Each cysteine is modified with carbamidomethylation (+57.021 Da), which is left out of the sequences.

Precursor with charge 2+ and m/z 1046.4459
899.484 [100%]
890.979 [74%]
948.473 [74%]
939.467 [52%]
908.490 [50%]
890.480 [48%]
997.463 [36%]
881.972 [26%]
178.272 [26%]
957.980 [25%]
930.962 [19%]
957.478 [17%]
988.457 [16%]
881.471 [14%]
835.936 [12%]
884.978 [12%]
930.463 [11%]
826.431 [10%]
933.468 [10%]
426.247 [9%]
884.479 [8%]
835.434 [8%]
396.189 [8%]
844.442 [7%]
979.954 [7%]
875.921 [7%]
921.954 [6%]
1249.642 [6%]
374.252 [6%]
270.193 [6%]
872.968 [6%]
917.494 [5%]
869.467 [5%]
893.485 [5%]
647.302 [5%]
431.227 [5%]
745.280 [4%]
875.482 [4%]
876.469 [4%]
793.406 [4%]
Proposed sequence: no confident match
Measured neutral mass: 2090.877 Da

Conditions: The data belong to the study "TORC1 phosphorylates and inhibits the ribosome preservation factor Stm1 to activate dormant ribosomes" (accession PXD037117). The study covers Saccharomyces cerevisiae and Homo sapiens. The sample: extract: phosphopeptides (Fe(III)-IMAC enrichment). Acquisition instrument: Orbitrap Fusion Lumos.